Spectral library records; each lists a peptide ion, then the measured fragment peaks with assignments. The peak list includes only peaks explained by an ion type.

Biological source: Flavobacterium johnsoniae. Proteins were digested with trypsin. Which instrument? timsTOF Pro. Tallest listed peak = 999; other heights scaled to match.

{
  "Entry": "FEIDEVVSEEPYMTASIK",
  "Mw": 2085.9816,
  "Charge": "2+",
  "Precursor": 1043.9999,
  "ions": [[277.120,35,"b2"],[358.163,13,"EID internal"],[362.208,11,"a3"],[390.202,21,"b3"],[457.232,26,"IDEV internal"],[487.228,12,"b4-H2O"],[505.232,65,"b4"],[519.313,30,"y5"],[616.258,13,"b5-H2O"],[733.342,136,"b6"],[804.422,28,"a7"],[832.416,57,"b7"],[910.472,61,"y8"],[919.444,25,"b8"],[1035.494,53,"precursor-NH3++"],[1039.516,80,"y9"],[1168.550,19,"y10"],[1255.592,43,"y11"],[2086.991,999,"precursor"]]
}
Est. probability: 99%

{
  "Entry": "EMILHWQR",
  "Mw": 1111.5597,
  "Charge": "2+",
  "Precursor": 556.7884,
  "ions": [[233.097,77,"a2"],[303.175,162,"y2"],[313.662,112,"y4++"],[346.176,68,"a3"],[370.209,178,"y5++"],[472.232,77,"y3-NH3"],[487.266,53,"b4"],[489.255,353,"y3"],[624.318,92,"b5"],[626.319,994,"y4"],[739.404,358,"y5"],[835.462,61,"y6-NH3"],[852.494,104,"y6"],[966.494,83,"y7-NH3"],[1112.572,999,"precursor"]]
}
Est. probability: 99%